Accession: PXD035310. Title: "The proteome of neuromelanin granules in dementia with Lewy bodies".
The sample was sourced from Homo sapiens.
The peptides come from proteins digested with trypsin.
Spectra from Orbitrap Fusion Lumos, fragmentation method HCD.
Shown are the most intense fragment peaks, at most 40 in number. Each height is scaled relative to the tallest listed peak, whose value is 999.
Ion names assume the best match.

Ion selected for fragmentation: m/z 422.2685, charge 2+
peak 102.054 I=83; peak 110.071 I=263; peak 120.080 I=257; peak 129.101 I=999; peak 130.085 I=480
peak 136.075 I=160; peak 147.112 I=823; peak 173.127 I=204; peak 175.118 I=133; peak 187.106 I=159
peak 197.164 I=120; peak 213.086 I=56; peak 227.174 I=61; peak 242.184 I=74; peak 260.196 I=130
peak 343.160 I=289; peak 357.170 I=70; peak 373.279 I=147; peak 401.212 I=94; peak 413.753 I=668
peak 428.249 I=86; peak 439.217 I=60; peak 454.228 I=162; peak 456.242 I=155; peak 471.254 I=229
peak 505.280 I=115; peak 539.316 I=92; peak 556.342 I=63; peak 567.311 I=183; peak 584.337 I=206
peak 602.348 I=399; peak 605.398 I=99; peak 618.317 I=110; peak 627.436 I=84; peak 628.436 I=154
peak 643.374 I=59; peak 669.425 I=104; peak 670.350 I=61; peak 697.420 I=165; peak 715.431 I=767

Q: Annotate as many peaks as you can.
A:
| m/z | ion |
|---|---|
| 147.112 | y1 |
| 260.196 | y2 |
| 373.279 | y3 |
| 602.348 | y5 |
| 715.431 | y6 |
| 242.184 | b2 |
| 471.254 | b4 |
| 584.337 | b5 |
| 697.420 | b6 |
| 129.101 | y1-H2O |
| 130.085 | y1-NH3 |
| 454.228 | b4-NH3 |
| 567.311 | b5-NH3 |
| 556.342 | a5 |
| 669.425 | a6 |
| 413.753 | parent-NH3++ |
| 227.174 | internal LI |
| 343.160 | internal LND |
| 456.242 | internal LNDL |

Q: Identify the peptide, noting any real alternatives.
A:
  KLNDLIK: 98%

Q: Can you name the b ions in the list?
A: b2, b4, b5 and b6.

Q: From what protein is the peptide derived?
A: EH domain-containing protein 3 (EHD3, Q9NZN3), residues 293 to 299; number of other genes with the same peptide: 3.